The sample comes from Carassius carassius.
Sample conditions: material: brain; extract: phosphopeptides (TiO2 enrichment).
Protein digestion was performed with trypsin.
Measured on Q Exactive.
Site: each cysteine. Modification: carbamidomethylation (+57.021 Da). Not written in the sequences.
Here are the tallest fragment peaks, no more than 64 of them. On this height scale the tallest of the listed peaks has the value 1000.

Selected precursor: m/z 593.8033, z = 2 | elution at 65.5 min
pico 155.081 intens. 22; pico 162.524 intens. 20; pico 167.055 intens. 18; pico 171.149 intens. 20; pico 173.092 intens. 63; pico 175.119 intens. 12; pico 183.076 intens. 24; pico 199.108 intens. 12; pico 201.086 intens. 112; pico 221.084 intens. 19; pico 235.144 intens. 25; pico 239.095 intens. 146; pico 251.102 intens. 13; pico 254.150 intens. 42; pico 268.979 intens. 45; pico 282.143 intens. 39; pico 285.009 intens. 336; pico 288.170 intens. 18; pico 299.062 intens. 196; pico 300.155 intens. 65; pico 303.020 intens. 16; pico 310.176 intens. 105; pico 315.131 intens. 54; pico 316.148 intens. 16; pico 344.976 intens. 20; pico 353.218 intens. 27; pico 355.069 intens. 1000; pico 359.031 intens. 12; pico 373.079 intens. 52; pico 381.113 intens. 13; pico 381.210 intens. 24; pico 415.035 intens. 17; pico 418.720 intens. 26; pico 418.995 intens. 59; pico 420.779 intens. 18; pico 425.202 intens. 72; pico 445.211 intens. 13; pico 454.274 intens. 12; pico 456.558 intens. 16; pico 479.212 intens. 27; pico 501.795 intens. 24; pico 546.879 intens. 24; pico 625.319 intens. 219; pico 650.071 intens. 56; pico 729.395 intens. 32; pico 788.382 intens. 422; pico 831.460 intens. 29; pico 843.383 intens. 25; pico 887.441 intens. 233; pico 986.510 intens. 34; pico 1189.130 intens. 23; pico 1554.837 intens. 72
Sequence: EAVVYSIDYK (secure, 99%)
Formula: C55H83N11O18; Monoisotopic mass: 1185.5918 Da; Precursor error: +0.2 ppm; Share of listed intensity explained: 36%; Backbone bonds with an ion: 6 of 9; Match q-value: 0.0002; Neutral mass: 1185.592 Da; Stretches of unproven order: E1-A2, S6-I7, Y9-K10
Ion assignments: 173.092 -> a2, 183.076 -> b2-H2O, 201.086 -> b2, 282.143 -> b3-H2O, 300.155 -> b3, 310.176 -> y2, 316.148 -> int(SID), 381.210 -> b4-H2O, 425.202 -> y3, 479.212 -> int(YSID), 625.319 -> y5, 788.382 -> y6, 887.441 -> y7, 986.510 -> y8